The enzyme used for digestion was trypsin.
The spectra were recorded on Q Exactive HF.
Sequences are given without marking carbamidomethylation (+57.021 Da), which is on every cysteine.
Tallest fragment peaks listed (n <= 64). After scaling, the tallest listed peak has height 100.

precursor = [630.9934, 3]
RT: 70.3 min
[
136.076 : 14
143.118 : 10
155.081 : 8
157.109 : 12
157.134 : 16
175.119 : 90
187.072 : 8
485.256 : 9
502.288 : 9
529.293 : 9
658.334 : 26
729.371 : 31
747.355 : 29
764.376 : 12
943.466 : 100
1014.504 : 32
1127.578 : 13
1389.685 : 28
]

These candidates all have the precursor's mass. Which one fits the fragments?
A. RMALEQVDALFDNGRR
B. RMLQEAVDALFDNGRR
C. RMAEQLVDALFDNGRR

The answer is RMLQEAVDALFDNGRR, option B. The counts of b and y ions that match are 8 for A, 10 for B and 8 for C.

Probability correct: 99%
Assignments:
- 157.109: y1-18
- 175.119: y1
- 187.072: internal-DA
- 485.256: y4-17
- 502.288: y4
- 529.293: b4
- 658.334: b5
- 729.371: b6
- 747.355: y6-17
- 764.376: y6
- 943.466: b8
- 1014.504: b9
- 1127.578: b10
- 1389.685: b12